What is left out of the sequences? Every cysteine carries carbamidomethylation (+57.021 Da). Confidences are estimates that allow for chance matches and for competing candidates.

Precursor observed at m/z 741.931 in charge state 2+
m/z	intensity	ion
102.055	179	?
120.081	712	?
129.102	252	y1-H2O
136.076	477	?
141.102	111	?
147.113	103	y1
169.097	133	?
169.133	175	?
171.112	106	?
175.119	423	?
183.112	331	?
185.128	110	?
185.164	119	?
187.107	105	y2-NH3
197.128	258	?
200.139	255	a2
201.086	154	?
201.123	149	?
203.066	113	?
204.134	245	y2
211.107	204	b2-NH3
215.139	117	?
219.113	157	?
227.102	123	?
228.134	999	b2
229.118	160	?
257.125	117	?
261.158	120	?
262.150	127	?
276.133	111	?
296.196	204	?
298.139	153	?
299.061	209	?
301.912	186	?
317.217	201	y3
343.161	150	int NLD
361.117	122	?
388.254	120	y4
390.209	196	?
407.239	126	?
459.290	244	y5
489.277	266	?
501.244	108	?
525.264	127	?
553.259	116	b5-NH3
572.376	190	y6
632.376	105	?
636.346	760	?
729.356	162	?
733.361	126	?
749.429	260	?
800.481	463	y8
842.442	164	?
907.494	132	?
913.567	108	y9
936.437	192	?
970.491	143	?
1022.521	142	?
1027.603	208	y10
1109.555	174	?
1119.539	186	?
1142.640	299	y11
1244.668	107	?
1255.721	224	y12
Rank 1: LNLDNIDIIAALGK (99%)
PTMs: none | Monoisotopic mass: 1481.8453 Da | Matched intensity: 33% | Bond coverage: 11 of 13 | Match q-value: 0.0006 | Source protein: Otoancorin (Otoa, A0A2B4SUC9) | Neutral mass: 1481.847 Da | Residues whose order the peaks leave open: L1-N2, D7-I8

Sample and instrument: The sample is from Stylophora pistillata. The digest was prepared with trypsin. MS/MS acquired on Q Exactive HF.